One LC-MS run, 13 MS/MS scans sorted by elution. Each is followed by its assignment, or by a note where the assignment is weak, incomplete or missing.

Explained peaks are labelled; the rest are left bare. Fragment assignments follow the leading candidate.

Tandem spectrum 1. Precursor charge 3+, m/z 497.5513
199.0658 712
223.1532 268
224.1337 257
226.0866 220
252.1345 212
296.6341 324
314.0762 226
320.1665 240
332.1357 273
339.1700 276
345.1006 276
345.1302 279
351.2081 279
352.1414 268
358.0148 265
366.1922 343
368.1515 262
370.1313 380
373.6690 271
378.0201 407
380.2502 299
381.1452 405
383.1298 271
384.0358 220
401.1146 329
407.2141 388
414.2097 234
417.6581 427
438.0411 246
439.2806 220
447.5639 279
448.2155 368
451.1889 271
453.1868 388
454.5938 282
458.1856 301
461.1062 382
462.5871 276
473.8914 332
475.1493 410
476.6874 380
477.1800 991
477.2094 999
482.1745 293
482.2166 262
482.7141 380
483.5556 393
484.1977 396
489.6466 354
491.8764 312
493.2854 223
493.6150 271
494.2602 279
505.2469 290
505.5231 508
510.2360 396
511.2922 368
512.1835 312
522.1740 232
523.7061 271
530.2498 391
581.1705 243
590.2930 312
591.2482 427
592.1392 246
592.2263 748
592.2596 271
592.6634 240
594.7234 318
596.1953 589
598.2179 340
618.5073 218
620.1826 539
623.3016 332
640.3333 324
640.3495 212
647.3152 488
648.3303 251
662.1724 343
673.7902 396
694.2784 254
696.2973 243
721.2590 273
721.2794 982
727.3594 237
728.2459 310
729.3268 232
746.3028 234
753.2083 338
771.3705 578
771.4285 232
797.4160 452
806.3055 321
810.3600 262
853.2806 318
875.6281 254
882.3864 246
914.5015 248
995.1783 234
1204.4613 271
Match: none found

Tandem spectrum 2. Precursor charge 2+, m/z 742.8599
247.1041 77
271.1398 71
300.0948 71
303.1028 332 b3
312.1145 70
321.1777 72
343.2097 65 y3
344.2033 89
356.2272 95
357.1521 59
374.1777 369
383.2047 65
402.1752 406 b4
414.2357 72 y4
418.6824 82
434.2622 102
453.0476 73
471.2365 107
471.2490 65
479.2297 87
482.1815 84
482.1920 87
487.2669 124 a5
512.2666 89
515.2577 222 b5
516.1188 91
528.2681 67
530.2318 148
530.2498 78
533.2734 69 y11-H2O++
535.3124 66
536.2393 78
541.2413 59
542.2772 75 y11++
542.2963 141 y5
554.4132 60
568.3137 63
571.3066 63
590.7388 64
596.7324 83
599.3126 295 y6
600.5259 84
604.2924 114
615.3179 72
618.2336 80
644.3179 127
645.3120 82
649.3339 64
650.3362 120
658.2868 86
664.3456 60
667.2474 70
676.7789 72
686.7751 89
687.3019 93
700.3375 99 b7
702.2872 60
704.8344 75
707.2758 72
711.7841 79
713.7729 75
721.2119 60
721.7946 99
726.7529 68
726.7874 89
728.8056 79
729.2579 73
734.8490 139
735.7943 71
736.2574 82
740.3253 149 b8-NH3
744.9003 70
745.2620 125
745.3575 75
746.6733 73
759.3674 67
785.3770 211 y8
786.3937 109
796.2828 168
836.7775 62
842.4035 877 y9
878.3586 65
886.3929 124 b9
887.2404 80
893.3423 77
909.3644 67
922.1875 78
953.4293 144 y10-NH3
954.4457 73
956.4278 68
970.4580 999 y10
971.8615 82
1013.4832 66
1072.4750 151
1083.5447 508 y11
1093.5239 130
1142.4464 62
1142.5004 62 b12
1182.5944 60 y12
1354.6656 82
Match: MGNVLQGGEGQAPAR
How sure: almost certain

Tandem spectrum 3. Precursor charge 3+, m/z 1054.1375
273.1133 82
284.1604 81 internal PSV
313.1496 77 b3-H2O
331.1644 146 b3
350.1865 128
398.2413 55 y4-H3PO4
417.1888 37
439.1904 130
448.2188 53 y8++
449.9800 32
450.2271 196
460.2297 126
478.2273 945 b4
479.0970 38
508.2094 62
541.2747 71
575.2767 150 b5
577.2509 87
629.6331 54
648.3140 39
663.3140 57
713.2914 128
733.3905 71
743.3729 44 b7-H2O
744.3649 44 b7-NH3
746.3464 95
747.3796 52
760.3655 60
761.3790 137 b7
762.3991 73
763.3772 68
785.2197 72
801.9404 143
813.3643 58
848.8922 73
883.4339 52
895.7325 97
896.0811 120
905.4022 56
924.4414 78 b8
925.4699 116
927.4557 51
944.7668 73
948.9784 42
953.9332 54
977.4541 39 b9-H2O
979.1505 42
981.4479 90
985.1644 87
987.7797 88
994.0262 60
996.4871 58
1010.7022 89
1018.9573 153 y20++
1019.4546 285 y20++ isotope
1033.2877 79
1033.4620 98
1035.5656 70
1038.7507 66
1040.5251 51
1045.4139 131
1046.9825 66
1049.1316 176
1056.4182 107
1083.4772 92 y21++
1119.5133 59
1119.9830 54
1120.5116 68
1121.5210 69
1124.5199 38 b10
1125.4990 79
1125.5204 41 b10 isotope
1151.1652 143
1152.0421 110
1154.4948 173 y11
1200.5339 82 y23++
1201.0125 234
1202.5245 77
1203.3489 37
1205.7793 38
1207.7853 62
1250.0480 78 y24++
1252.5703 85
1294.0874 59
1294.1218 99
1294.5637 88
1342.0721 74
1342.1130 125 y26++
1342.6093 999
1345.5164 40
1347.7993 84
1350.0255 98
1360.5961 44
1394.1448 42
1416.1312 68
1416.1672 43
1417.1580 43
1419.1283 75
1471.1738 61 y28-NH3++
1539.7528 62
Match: TTQFPSVYAEPGAEQTEAVGDSSSKPAT(ph)PK
How sure: less likely
Alternatives: TTQFPSVYAEPGAEQTEAVGDSSS(ph)KPATPK [less likely]; TTQFPSVYAEPGAEQTEAVGDSS(ph)SKPATPK [less likely]; TTQFPSVYAEPGAEQTEAVGDS(ph)SSKPATPK [less likely]
Same sequence; the site is what is uncertain.

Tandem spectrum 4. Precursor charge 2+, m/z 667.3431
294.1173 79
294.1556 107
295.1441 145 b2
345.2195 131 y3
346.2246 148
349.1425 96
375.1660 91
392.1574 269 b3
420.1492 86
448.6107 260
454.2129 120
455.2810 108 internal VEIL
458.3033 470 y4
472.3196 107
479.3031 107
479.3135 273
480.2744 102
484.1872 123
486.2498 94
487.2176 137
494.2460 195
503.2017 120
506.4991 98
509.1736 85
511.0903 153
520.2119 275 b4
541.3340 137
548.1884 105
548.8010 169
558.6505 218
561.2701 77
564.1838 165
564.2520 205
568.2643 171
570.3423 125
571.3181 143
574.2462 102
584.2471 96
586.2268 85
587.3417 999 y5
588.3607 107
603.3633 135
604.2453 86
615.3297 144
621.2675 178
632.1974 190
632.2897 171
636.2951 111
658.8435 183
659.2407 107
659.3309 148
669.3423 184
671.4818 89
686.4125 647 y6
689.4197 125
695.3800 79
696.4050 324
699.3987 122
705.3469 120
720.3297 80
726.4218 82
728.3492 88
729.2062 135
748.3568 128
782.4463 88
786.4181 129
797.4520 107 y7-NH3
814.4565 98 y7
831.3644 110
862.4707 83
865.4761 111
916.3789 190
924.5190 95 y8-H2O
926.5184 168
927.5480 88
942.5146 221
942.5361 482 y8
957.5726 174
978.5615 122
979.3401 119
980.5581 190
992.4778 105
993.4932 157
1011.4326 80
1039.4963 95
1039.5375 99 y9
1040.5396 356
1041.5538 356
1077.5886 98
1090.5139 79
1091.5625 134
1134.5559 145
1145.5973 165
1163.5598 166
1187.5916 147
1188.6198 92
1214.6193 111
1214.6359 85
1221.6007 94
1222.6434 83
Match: FFN(-nh3)QQVEILGR
How sure: more likely than not

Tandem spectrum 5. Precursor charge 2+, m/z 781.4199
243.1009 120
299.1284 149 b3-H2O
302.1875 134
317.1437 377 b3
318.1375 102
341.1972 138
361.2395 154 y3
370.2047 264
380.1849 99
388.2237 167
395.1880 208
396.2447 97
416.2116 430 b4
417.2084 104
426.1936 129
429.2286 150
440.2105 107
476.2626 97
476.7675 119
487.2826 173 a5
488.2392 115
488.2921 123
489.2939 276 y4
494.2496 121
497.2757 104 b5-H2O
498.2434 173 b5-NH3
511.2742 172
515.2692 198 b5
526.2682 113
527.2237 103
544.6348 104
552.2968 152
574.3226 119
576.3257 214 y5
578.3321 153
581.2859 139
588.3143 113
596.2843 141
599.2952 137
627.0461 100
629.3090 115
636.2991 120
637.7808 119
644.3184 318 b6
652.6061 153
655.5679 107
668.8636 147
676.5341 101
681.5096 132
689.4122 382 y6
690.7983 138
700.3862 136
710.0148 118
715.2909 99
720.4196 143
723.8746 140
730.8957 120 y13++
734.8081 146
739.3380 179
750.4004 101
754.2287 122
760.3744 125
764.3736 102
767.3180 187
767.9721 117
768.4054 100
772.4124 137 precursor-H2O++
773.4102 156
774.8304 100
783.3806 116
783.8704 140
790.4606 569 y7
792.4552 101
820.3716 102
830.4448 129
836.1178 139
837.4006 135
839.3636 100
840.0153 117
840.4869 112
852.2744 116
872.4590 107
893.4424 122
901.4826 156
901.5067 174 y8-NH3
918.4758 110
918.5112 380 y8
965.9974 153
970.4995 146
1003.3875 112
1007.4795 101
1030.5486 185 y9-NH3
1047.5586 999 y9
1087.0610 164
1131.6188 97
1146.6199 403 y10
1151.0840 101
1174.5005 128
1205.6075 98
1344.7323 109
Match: TTNVVEQTLSQLTK
How sure: almost certain

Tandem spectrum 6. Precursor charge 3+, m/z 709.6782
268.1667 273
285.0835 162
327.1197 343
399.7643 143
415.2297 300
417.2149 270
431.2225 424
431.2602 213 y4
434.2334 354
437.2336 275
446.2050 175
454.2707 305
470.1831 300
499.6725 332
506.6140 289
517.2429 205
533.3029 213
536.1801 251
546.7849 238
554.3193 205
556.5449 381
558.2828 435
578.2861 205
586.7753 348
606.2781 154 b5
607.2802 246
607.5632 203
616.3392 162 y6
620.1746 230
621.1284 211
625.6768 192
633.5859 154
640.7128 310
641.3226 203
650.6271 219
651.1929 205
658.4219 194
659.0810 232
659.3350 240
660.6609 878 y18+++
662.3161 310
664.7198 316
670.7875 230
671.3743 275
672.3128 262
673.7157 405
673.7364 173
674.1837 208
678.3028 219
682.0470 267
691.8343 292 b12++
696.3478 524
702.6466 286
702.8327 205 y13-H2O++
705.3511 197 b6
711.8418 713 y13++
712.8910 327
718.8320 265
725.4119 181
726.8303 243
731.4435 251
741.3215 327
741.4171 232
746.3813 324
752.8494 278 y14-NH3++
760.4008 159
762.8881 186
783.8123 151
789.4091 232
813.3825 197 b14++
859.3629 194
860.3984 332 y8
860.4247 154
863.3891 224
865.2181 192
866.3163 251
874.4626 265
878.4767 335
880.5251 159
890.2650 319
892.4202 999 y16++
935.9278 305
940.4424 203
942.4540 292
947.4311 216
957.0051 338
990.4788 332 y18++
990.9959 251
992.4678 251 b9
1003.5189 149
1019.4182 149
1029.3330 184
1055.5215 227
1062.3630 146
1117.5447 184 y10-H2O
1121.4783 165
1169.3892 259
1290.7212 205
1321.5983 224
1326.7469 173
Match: FPVDFVTADKFDENAQVGK
How sure: almost certain

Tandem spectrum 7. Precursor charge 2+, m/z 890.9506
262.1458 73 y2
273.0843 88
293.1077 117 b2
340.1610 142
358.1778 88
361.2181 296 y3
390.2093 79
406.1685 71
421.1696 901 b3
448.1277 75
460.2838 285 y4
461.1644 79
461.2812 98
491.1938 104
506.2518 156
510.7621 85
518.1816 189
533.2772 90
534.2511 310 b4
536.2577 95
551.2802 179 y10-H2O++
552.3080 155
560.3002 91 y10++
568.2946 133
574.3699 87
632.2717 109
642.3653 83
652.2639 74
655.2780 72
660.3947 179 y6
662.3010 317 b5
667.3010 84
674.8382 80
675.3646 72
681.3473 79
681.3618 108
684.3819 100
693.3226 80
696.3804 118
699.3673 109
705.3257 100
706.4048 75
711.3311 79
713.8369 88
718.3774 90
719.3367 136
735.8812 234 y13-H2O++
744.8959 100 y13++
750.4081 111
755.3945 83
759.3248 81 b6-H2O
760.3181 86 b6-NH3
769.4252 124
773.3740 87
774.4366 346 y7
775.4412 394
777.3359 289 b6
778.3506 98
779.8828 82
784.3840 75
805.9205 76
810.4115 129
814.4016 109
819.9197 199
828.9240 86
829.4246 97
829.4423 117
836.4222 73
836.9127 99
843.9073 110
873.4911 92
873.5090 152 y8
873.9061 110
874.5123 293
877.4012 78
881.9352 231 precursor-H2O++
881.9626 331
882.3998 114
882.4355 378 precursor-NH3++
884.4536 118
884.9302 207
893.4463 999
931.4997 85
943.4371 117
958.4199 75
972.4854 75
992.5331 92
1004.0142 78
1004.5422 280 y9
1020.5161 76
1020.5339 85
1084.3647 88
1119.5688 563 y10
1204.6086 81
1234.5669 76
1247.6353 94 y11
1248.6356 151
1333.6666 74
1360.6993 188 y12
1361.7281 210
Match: YEQLQDMVNSLVVSR
How sure: highly likely

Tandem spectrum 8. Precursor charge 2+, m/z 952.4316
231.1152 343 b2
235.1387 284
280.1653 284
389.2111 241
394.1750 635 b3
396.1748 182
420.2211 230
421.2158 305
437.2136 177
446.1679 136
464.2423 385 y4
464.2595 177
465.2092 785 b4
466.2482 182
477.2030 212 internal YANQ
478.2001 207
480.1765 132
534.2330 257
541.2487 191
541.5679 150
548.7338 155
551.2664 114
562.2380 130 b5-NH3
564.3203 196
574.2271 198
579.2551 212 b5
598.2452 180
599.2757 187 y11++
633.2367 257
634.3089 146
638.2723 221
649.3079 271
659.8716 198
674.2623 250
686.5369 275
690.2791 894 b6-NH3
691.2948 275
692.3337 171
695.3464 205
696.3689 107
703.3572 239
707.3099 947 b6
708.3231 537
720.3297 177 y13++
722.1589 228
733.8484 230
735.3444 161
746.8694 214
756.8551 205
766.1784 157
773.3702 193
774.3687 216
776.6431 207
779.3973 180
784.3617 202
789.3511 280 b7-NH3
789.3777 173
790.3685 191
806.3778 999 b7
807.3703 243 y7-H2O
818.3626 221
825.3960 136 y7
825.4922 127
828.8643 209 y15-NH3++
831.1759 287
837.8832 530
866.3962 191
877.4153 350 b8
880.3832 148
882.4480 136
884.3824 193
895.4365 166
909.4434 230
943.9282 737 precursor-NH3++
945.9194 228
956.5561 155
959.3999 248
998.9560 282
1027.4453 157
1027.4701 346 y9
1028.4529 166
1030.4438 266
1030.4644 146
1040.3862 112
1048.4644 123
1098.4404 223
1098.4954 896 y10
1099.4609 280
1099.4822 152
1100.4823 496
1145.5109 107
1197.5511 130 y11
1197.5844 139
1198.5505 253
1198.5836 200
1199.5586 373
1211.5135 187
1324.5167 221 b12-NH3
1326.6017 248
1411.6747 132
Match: MVYANQVASDMMVSVMK
How sure: almost certain

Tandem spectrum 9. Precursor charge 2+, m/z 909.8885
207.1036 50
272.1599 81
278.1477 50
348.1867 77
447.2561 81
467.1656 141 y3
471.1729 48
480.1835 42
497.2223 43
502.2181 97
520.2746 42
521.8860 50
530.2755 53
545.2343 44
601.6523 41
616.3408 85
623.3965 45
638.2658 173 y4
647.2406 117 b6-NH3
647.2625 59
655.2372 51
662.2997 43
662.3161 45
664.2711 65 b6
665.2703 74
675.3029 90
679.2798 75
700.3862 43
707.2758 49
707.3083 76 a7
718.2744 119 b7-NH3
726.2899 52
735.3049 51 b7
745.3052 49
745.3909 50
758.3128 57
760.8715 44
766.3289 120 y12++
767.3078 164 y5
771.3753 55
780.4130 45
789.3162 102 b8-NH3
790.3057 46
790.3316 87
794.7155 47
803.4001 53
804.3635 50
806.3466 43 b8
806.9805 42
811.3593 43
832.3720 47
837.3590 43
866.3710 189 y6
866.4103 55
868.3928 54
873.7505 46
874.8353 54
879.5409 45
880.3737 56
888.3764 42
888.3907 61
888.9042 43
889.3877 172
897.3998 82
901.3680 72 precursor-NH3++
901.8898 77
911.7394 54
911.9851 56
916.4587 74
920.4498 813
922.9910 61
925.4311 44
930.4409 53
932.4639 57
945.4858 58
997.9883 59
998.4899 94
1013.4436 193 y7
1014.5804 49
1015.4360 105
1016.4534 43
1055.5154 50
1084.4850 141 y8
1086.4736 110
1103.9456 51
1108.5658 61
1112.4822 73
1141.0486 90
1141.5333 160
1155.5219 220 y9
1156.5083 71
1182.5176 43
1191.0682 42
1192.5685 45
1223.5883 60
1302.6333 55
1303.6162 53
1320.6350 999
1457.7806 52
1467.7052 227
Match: GVMDNFAAFVEK(carb)C(cam)C(cam)K
How sure: highly likely
Alternatives: GVMDNFAAFVEKC(cam)C(cam)K(carb) [less likely]
Same sequence; the site is what is uncertain.

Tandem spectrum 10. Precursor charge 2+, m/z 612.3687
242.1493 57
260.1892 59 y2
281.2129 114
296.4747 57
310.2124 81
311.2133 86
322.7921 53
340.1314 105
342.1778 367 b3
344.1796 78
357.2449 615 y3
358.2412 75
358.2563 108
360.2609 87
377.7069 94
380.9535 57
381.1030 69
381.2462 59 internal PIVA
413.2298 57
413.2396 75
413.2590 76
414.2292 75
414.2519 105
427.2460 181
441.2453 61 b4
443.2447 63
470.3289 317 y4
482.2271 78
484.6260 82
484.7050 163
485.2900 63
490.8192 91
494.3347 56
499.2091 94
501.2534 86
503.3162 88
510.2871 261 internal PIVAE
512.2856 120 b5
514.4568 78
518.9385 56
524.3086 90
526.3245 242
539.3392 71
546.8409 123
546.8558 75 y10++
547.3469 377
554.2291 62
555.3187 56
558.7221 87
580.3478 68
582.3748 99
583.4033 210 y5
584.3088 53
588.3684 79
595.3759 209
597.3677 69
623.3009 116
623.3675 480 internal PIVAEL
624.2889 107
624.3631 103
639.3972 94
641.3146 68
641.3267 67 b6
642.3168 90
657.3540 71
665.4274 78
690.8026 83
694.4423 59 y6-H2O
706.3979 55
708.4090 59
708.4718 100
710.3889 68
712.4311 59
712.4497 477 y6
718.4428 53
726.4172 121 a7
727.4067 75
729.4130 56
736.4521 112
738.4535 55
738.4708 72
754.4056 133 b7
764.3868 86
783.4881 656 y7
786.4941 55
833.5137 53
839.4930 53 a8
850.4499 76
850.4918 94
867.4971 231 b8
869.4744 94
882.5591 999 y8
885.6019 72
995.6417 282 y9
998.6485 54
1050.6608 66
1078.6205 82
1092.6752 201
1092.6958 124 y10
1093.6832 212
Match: MPIVAELIPLK
How sure: almost certain

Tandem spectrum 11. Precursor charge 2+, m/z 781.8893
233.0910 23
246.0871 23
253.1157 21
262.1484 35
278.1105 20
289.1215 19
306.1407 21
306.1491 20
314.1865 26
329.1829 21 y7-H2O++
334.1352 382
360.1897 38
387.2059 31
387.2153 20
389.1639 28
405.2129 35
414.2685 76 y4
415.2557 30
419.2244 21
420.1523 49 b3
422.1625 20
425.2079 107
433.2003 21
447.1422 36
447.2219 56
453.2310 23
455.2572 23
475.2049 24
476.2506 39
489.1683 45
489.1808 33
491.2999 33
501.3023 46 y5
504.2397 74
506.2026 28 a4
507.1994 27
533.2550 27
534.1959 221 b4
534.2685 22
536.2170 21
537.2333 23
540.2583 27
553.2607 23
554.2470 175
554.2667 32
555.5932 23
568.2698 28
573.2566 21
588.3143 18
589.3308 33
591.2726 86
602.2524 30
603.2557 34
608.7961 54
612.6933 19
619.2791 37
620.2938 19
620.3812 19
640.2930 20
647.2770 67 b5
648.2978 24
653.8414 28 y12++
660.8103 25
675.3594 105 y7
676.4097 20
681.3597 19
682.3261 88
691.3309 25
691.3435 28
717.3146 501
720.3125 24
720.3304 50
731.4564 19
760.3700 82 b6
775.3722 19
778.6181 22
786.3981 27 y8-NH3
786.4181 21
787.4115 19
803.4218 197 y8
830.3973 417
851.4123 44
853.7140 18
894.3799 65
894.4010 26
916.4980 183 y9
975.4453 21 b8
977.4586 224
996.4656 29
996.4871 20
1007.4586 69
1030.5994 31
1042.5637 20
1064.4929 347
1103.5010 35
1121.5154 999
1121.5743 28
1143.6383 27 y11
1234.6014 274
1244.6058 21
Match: C(pyrocam)IYNLLQSSSPAVK
How sure: more likely than not

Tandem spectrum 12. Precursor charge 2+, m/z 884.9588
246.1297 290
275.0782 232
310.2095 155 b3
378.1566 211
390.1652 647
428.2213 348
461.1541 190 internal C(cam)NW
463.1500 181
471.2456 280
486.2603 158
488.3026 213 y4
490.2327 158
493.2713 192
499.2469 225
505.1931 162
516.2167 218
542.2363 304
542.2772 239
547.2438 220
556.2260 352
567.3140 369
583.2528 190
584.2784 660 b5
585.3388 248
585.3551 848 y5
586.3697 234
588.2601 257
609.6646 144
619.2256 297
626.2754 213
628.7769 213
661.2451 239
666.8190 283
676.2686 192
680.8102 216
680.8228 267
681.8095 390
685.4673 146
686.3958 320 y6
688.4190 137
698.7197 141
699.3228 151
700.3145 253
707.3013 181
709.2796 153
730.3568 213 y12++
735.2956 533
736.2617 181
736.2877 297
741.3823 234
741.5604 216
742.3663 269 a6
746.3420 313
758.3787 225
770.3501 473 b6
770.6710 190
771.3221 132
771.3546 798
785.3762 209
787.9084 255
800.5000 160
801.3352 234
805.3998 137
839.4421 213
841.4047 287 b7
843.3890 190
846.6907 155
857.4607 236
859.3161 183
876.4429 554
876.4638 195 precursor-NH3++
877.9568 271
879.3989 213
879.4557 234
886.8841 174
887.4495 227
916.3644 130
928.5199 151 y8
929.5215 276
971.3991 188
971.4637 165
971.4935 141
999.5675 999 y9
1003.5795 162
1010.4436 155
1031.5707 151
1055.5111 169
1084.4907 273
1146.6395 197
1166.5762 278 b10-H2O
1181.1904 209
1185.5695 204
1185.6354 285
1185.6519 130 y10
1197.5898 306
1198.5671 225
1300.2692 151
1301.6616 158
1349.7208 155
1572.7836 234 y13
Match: (+26)-VALC(cam)NWAELTPEVLK
How sure: highly likely

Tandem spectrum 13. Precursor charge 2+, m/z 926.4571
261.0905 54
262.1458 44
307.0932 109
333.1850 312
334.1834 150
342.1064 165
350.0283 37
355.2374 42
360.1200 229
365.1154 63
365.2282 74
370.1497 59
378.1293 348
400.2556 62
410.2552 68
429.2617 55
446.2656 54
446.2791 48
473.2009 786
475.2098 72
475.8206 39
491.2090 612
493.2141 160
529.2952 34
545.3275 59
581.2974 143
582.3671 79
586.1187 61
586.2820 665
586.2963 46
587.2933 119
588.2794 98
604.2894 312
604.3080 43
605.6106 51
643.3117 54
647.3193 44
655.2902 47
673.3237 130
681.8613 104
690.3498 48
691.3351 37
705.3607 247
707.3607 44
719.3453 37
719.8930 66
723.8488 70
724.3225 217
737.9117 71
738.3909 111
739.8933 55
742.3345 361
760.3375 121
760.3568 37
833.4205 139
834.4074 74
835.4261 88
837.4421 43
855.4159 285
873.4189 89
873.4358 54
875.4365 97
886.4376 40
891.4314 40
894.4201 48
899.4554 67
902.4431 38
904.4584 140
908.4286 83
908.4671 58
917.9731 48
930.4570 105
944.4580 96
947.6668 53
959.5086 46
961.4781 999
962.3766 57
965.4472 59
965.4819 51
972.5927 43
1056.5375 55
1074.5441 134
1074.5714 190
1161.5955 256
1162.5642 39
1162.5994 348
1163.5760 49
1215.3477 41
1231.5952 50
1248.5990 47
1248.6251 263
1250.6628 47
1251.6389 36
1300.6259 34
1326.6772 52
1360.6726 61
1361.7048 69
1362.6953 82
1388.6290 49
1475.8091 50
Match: not identified

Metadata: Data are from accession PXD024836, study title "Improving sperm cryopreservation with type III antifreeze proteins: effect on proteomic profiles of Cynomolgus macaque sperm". Sample details: organism: Macaca fascicularis; material: sperm. The digesting enzyme was trypsin. Acquired on timsTOF Pro.